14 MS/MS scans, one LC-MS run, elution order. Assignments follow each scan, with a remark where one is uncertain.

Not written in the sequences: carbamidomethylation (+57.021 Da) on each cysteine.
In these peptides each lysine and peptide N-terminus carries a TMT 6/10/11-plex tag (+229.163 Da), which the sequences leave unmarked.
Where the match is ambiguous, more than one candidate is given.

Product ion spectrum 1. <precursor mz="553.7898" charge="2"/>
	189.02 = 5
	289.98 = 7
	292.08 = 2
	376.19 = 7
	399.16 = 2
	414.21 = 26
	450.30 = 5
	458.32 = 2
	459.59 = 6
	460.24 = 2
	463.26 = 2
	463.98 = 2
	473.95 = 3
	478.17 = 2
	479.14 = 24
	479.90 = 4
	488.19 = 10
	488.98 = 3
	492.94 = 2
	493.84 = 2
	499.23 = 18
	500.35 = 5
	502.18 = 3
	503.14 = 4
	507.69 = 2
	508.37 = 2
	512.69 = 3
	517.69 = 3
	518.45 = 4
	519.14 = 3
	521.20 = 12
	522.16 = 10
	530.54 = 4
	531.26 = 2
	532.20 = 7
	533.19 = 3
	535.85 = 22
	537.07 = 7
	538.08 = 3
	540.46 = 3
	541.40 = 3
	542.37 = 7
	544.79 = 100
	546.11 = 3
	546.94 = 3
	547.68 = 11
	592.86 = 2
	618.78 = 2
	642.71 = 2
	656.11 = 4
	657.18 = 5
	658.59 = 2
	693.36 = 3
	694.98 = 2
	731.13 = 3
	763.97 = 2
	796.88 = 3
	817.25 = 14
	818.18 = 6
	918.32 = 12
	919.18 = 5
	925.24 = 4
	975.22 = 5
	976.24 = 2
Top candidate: LADQCTGL 0.98
Monoisotopic mass: 1105.5640 Da
Precursor error: +0.9 ppm
Intensity explained: 42%
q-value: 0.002
Cleavage: one end was not made by the enzyme
Order not shown by the fragments: L1-A2, D3-Q4
Interpreted peaks: {"189.02": "y_2", "289.98": "y_3", "414.21": "b_2", "657.18": "b_4", "817.25": "b_5", "918.32": "b_6", "975.22": "b_7", "544.79": "p-18(2+)", "818.18": "b_5+i", "919.18": "b_6+i", "976.24": "b_7+i"}

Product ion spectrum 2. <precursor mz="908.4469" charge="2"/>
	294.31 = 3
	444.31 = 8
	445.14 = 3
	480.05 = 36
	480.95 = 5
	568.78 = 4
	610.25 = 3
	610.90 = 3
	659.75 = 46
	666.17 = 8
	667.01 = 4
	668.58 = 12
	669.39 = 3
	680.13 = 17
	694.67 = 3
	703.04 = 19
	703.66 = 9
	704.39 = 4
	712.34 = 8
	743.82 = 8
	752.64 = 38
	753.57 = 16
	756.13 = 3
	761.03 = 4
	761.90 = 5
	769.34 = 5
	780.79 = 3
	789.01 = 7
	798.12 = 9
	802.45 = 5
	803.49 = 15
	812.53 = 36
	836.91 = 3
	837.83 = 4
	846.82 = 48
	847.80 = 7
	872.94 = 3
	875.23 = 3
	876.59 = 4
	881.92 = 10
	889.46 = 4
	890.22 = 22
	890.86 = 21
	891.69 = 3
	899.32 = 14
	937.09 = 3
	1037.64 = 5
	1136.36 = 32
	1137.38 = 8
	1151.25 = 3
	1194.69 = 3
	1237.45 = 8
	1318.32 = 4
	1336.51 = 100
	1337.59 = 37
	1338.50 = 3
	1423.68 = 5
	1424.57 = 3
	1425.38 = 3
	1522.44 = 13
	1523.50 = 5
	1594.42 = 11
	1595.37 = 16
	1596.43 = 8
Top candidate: M[Oxidation]SGDLSSNVTVSVTSS 0.70
Interpreted peaks: {"480.05": "y_5", "680.13": "y_7", "1136.36": "b_9", "1237.45": "b_10", "1336.51": "b_11", "1423.68": "b_12", "875.23": "y_9-18", "899.32": "p-18(2+)", "480.95": "y_5+i", "1137.38": "b_9+i", "1337.59": "b_11+i", "1424.57": "b_12+i"}

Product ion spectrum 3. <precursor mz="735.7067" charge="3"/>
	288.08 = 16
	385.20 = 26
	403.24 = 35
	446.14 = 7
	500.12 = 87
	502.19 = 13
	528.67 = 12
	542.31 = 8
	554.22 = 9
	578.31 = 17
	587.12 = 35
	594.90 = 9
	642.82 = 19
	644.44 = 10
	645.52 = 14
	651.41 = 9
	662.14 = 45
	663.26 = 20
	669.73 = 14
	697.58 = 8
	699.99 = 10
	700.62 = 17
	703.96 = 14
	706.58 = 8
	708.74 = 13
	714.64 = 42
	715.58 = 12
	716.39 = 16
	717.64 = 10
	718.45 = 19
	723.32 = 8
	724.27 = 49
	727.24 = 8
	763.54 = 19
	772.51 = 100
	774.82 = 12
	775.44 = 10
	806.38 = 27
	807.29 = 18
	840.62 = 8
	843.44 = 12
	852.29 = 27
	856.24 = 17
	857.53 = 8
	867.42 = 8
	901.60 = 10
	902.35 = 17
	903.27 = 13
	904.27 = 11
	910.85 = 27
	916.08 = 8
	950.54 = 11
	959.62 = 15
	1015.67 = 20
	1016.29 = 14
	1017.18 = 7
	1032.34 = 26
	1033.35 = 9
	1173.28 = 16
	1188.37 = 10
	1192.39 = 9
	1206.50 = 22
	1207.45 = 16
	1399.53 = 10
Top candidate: SPQTN[Deamidated]GTTGVEQICVDIR 0.98
Monoisotopic mass: 2204.0946 Da
Precursor error: +1.7 ppm
Intensity explained: 46%
Organism: Homo sapiens
Order not shown by the fragments: S1-Q3, T4-N5, G6-T7, G9-V10, E11-Q12
Interpreted peaks: {"288.08": "y_2", "403.24": "y_3", "502.19": "y_4", "662.14": "y_5", "775.44": "y_6", "1032.34": "y_8", "1188.37": "y_10", "594.90": "y_10(2+)", "645.52": "y_11(2+)", "724.27": "y_13(2+)", "542.31": "b_3", "1173.28": "b_10", "587.12": "b_10(2+)", "772.51": "b_13(2+)", "852.29": "b_14(2+)", "959.62": "b_16(2+)", "1016.29": "b_17(2+)", "528.67": "b_9-18(2+)", "578.31": "b_10-18(2+)", "642.82": "b_11-18(2+)", "843.44": "b_14-18(2+)", "950.54": "b_16-18(2+)", "663.26": "y_5+i", "1033.35": "y_8+i"}

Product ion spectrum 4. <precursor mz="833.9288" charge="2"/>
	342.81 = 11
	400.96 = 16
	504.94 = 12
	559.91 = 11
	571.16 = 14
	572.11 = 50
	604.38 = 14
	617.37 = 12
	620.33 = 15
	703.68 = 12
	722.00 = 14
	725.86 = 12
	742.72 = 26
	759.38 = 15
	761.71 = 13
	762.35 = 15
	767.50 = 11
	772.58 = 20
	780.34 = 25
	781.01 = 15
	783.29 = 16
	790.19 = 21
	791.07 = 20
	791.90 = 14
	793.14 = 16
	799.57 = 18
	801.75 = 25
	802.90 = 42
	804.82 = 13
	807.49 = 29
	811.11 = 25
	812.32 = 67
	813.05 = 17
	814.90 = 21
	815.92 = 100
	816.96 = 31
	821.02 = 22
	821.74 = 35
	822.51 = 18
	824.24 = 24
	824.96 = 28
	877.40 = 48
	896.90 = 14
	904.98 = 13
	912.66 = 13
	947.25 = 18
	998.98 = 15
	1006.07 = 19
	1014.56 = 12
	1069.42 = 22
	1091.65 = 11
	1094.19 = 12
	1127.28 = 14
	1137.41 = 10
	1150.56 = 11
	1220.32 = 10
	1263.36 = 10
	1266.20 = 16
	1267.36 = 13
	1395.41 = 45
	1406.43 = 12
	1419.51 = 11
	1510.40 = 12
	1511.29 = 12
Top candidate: SSISSADLFEEPR 0.99
Monoisotopic mass: 1665.8413 Da
Precursor error: +1.1 ppm
Intensity explained: 17%
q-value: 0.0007
Organism: Homo sapiens
Cleavage: one end was not made by the enzyme
Order not shown by the fragments: S1-S2, S5-A6, L8-F9, P12-R13
Interpreted peaks: {"400.96": "y_3", "790.19": "y_6", "1150.56": "y_10", "1263.36": "y_11", "604.38": "b_4", "762.35": "b_6", "877.40": "b_7", "1137.41": "b_9", "1395.41": "b_11", "824.96": "p-18(2+)"}

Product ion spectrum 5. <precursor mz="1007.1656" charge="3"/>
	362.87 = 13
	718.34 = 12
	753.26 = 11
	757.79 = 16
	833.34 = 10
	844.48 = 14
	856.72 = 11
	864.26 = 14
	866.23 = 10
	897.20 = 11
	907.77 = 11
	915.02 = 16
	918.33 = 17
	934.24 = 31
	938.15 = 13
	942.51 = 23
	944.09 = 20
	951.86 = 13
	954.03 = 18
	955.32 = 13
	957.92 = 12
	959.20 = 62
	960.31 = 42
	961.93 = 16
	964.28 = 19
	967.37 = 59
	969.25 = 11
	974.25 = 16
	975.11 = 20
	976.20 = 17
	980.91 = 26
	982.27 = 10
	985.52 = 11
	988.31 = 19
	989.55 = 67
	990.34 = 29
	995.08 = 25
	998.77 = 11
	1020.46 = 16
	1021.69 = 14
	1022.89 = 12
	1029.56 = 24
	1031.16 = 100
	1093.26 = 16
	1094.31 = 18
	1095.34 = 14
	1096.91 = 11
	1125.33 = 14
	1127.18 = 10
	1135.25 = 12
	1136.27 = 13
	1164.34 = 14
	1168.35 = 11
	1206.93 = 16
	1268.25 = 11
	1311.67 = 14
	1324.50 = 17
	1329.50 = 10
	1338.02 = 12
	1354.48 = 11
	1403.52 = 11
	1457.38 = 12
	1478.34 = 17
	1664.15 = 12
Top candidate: SGTQDIQPGPLFN[Deamidated]NNADGVATDITSTR 0.35 or SGTQDIQPGPLFNNN[Deamidated]ADGVATDITSTR 0.30 or SGTQDIQPGPLFNN[Deamidated]NADGVATDITSTR 0.20
Organism: Homo sapiens
Interpreted peaks (best match): {"864.26": "y_8", "1020.46": "y_10", "954.03": "y_18(2+)", "1031.16": "y_20(2+)", "718.34": "b_5", "959.20": "b_7", "907.77": "b_15(2+)", "1329.50": "b_24(2+)", "942.51": "b_7-17", "934.24": "b_16-18(2+)", "960.31": "b_7+i"}

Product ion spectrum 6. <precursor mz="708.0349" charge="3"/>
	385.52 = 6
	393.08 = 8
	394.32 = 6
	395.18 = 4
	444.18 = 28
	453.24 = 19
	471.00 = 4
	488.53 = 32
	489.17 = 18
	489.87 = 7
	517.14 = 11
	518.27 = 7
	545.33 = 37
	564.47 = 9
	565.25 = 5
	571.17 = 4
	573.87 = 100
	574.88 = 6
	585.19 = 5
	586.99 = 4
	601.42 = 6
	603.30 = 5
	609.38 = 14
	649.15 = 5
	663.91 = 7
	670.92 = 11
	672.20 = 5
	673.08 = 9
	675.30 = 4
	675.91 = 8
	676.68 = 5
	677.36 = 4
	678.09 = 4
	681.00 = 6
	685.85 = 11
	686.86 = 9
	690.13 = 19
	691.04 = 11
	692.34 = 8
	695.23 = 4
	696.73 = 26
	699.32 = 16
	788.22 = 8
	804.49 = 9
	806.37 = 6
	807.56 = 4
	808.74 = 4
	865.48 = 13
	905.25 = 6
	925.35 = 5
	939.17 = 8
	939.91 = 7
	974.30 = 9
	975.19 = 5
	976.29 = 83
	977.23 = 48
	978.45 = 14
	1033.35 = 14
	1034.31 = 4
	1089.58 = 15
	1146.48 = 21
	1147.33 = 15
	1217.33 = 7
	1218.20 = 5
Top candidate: ESVSSSVQLPEDELFAR 0.90
Monoisotopic mass: 2121.0793 Da
Precursor error: +1.7 ppm
Intensity explained: 56%
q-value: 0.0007
Organism: Homo sapiens
Cleavage: one end was not made by the enzyme
Order not shown by the fragments: E1-S6, P10-L14, F15-A16
Interpreted peaks: {"393.08": "y_3", "976.29": "y_8", "488.53": "y_8(2+)", "1089.58": "y_9", "609.38": "y_10(2+)", "806.37": "b_6", "905.25": "b_7", "453.24": "b_7(2+)", "1033.35": "b_8", "1146.48": "b_9", "573.87": "b_9(2+)", "865.48": "b_14(2+)", "974.30": "b_16(2+)", "788.22": "b_6-18", "517.14": "b_8(2+) or a_3", "545.33": "y_9(2+) or b_3", "977.23": "y_8+i", "1034.31": "b_8+i", "1147.33": "b_9+i"}

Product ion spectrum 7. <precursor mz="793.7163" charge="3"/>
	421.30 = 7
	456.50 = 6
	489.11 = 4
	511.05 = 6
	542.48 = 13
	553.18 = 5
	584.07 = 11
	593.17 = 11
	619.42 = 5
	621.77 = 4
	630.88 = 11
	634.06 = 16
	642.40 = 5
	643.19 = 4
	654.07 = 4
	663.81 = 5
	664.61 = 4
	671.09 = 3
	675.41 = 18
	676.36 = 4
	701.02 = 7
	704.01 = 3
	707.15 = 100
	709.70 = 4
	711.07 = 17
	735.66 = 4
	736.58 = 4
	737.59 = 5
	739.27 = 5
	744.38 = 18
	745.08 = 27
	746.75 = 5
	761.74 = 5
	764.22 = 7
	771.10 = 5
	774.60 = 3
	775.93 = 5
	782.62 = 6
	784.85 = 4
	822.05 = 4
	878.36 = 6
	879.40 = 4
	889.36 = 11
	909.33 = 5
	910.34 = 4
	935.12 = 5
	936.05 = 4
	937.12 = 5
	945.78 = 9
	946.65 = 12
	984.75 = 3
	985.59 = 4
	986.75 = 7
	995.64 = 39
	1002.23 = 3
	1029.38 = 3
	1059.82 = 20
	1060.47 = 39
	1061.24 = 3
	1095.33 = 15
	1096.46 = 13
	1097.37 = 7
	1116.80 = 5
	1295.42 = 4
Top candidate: unknown

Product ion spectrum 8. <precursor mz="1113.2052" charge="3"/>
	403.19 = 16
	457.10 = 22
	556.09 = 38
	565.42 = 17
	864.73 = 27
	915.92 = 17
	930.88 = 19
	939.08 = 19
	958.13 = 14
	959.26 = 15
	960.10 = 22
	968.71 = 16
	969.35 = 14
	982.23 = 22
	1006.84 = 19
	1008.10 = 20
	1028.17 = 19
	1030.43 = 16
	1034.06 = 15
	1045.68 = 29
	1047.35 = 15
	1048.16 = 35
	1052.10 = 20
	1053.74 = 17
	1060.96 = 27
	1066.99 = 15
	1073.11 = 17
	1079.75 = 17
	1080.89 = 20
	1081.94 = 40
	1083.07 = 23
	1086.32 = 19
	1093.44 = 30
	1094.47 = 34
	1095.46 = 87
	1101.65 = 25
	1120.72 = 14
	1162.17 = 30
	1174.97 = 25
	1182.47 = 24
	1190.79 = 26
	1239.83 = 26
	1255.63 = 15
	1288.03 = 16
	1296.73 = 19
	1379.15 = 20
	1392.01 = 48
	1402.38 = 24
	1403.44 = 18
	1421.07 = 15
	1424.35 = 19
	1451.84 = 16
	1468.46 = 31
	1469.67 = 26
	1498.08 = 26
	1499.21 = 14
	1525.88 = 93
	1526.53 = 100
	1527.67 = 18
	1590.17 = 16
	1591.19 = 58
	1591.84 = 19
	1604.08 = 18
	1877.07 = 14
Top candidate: no reliable match

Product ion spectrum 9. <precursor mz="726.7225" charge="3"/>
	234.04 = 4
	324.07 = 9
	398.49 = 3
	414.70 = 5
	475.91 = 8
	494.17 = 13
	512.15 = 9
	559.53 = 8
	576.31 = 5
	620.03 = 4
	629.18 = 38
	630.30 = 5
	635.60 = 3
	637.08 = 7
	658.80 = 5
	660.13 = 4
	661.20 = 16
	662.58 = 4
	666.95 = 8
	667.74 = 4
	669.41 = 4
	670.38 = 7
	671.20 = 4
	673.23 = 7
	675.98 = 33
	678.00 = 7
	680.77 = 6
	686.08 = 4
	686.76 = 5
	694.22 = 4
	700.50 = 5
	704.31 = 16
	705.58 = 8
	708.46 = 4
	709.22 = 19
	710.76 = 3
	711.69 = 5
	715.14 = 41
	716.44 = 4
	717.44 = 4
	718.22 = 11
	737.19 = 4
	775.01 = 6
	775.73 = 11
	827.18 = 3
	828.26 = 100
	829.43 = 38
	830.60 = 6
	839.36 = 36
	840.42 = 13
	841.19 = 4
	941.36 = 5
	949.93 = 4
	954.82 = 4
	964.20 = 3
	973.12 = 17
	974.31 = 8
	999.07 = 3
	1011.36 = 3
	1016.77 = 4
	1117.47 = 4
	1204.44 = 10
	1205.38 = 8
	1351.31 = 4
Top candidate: GGEELLPPESTPIPANLSQ 0.90
Monoisotopic mass: 2177.1419 Da
Precursor error: +1.7 ppm
Intensity explained: 53%
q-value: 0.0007
Organism: Homo sapiens
Cleavage: one end was not made by the enzyme
Order not shown by the fragments: G1-L5, S10-T11, P12-I13, P14-L17, S18-Q19
Interpreted peaks: {"234.04": "y_2", "629.18": "y_6", "839.36": "y_8", "715.14": "b_5", "828.26": "b_6", "512.15": "b_8(2+)", "576.31": "b_9(2+)", "670.38": "b_11(2+)", "775.73": "b_13(2+)", "973.12": "b_17(2+)", "666.95": "y_13-18(2+)", "661.20": "b_11-18(2+)", "630.30": "y_6+i", "829.43": "b_6+i", "840.42": "y_8+i"}

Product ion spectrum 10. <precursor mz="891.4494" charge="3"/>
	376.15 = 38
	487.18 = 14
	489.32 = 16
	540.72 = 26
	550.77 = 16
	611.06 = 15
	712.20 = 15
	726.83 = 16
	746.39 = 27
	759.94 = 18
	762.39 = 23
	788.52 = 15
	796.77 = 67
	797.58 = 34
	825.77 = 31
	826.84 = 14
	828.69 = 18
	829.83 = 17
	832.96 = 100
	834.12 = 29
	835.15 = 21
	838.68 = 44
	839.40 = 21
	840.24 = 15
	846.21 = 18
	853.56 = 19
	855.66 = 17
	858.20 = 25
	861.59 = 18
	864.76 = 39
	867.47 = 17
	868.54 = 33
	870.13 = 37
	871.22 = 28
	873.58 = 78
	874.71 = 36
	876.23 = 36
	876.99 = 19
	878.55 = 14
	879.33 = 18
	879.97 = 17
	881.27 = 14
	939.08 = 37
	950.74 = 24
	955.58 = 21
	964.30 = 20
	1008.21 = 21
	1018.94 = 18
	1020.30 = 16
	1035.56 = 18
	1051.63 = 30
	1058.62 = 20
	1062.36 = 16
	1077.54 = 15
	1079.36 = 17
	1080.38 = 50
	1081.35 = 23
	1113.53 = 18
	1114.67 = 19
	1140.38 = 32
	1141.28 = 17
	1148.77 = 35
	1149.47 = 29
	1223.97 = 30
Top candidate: N[Deamidated]GLPDHTDPEDNEIVCFLK 0.60 or NGLPDHTDPEDN[Deamidated]EIVCFLK 0.25
Organism: Homo sapiens
Interpreted peaks (best match): {"376.15": "y_1", "489.32": "y_2", "864.76": "b_6", "832.96": "b_13(2+)", "939.08": "b_15(2+)", "1018.94": "b_16(2+)", "1149.47": "b_18(2+)", "878.55": "y_5-17", "796.77": "y_4 or y_11(2+)"}

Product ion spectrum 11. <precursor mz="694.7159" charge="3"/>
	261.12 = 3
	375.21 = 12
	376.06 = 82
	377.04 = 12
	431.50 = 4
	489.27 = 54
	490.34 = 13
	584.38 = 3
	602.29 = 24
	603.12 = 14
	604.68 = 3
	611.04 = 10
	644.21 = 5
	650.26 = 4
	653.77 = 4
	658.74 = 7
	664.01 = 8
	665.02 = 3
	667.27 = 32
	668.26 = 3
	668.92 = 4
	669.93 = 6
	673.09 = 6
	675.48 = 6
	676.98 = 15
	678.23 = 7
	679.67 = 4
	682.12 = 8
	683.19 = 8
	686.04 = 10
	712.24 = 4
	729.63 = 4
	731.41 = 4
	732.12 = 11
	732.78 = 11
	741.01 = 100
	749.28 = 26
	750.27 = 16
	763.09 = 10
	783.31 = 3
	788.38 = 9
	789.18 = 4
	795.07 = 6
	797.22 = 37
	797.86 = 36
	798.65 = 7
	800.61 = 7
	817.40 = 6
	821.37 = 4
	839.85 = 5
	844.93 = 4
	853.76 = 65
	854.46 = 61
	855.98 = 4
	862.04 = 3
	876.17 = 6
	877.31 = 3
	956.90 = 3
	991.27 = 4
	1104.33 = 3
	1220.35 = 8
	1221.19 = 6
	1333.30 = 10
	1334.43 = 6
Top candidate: FNGNTLDNDIM[Oxidation]LIK 0.99
Monoisotopic mass: 2081.1233 Da
Precursor error: +1.2 ppm
Intensity explained: 61%
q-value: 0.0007
Organism: Sus scrofa
Cleavage: one end was not made by the enzyme
Order not shown by the fragments: F1-T5, N8-D9
Interpreted peaks: {"376.06": "y_1", "489.27": "y_2", "602.29": "y_3", "749.28": "y_4", "375.21": "y_4(2+)", "763.09": "b_5", "876.17": "b_6", "991.27": "b_7", "1220.35": "b_9", "611.04": "b_9(2+)", "667.27": "b_10(2+)", "741.01": "b_11(2+)", "797.22": "b_12(2+)", "644.21": "b_4-18", "788.38": "b_12-18(2+)", "732.12": "b_11-18(2+) or b_11-17(2+)", "853.76": "b_13(2+) or y_13(2+)", "490.34": "y_2+i", "750.27": "y_4+i", "877.31": "b_6+i", "1221.19": "b_9+i"}

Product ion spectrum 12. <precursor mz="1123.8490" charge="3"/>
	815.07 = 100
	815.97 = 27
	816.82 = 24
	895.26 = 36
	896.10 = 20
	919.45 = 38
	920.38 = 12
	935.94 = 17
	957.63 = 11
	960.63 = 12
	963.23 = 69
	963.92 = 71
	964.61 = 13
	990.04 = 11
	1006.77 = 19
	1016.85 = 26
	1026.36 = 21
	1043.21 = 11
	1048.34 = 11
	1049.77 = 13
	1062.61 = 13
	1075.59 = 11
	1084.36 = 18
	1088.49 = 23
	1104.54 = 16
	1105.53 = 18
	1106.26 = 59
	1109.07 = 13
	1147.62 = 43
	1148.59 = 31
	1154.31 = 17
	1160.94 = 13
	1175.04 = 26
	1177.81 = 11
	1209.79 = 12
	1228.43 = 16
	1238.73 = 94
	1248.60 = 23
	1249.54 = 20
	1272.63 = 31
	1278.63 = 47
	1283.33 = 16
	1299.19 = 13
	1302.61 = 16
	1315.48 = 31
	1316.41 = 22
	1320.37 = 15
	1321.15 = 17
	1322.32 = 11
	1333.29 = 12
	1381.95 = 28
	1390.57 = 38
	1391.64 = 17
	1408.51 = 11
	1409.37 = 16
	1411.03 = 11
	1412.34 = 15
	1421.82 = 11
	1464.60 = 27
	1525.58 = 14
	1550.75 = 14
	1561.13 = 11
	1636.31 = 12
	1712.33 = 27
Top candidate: IYEGQVEVTGDEYNVESIDGQPGAFTCY 0.90
Monoisotopic mass: 3368.5234 Da
Precursor error: +0.5 ppm
Intensity explained: 25%
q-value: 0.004
Organism: Homo sapiens
Cleavage: one end was not made by the enzyme
Order not shown by the fragments: I1-V6, E7-V8, G10-V15, I18-A24, T26-Y28
Interpreted peaks: {"1228.43": "y_11", "1315.48": "y_12", "919.45": "b_6", "1147.62": "b_8", "1248.60": "b_9", "963.92": "b_15(2+)", "1390.57": "b_24(2+)", "1464.60": "b_25(2+)", "1062.61": "b_17-18(2+)", "920.38": "b_6+i", "1148.59": "b_8+i", "1249.54": "b_9+i", "1316.41": "y_12+i"}

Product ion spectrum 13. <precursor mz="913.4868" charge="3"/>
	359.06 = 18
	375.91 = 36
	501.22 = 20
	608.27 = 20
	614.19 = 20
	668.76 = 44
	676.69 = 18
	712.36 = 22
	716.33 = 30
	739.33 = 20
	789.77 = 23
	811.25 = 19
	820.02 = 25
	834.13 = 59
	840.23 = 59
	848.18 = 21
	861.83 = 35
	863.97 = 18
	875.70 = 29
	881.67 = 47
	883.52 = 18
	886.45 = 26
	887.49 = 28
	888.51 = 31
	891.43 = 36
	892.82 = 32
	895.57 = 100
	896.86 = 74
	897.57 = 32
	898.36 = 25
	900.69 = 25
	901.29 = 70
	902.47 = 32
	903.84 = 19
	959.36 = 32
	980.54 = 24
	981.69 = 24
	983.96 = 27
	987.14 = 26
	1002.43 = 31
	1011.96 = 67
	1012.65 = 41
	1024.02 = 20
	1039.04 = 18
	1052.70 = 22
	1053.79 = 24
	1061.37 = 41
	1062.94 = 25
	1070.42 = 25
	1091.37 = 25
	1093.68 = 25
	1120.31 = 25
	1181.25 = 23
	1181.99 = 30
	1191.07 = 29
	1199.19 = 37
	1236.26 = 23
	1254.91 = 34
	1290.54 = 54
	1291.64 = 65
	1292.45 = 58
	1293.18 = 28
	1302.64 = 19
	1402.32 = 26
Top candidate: none found

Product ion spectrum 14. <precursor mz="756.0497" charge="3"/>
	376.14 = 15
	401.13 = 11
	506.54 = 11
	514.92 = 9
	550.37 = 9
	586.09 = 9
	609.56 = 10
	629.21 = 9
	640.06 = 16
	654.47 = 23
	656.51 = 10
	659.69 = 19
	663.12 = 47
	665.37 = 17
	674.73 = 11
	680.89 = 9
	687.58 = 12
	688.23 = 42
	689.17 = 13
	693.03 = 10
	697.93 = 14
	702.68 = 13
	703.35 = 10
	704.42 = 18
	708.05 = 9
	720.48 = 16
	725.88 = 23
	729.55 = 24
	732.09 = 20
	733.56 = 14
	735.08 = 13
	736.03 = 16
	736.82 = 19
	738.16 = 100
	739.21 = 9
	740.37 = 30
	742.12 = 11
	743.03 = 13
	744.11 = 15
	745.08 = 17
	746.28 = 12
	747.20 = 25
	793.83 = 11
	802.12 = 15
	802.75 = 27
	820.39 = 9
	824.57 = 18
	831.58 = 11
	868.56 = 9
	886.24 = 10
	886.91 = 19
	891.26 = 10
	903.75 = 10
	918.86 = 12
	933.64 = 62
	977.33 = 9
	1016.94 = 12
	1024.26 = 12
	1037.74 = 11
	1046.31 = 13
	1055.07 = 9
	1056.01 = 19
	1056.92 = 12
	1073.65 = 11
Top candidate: CAPGVVGPAEADIDFDIIR, carrying a sodium ion in place of a proton (+21.982 Da) at an undetermined site 0.40
Interpreted peaks: {"401.13": "y_3", "663.12": "y_5", "550.37": "y_9(2+)", "903.75": "y_17(2+)", "688.23": "b_12(2+)", "745.08": "b_13(2+)", "933.64": "b_16(2+)"}

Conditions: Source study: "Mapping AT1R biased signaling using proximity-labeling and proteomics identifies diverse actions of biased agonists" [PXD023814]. The sample is from Homo sapiens. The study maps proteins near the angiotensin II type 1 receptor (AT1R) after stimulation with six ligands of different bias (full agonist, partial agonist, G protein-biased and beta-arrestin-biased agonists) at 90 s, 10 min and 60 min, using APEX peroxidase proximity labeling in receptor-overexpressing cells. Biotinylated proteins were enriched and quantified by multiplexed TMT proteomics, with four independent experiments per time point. Sample details: material: cells (streptavidin-enriched proximity-labeled proteins); genotype: doxycycline-inducible AT1R-APEX overexpression; extract: biotin-streptavidin enrichment; method: TMT multiplexed labeling, Orbitrap. Proteins were cut into peptides with trypsin. Dissociation method: CID. Fragments were measured at unit resolution, so match them within 0.5 m/z.